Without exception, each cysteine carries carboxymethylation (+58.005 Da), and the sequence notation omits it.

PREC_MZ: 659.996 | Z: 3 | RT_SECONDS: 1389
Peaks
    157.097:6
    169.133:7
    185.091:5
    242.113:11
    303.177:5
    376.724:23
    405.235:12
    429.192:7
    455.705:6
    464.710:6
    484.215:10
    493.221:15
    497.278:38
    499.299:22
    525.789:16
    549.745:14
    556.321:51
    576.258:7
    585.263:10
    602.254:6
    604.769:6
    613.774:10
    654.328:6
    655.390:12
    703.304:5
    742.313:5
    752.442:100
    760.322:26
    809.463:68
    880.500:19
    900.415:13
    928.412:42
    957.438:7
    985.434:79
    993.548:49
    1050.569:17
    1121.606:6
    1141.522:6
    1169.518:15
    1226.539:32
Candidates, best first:
#1 SGDRGETGPAGP[+15.9949]AGPVGPVGAR, 90%
Modifications: oxidation on P12
Theoretical neutral mass: 1976.9664 Da
Explained intensity: 98%
Bonds covered: 13 of 21
Precursor neutral mass: 1976.966 Da
Peak annotations: 157.097 (internal-VG); 185.091 (internal-P[+15.9949]A); 242.113 (internal-AGP[+15.9949]); 303.177 (y3); 376.724 (y8^2); 405.235 (y9^2); 429.192 (b9^2); 455.705 (b10-18^2); 464.710 (b10^2); 484.215 (b11-18^2); 493.221 (b11^2); 497.278 (y11^2); 499.299 (y5); 525.789 (y12^2); 549.745 (b12^2); 556.321 (y6); 576.258 (b13-18^2); 585.263 (b13^2); 602.254 (b6); 604.769 (b14-18^2); 613.774 (b14^2); 655.390 (y7); 703.304 (b7); 742.313 (b8-18); 752.442 (y8); 760.322 (b8); 809.463 (y9); 880.500 (y10); 900.415 (a10); 928.412 (b10); 957.438 (a11); 985.434 (b11); 993.548 (y11); 1050.569 (y12); 1121.606 (y13); 1141.522 (a13); 1169.518 (b13); 1226.539 (b14)

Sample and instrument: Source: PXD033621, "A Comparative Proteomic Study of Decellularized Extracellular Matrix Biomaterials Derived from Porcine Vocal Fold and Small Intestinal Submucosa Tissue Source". Sample from Sus scrofa. The study compares the proteomes of decellularized extracellular matrix (dECM) biomaterials from two porcine tissue sources. Native vocal fold tissue, vocal fold dECM, and a commercial small intestinal submucosa dECM were each analysed in six runs. The protease used was trypsin. MS instrument: Orbitrap Fusion.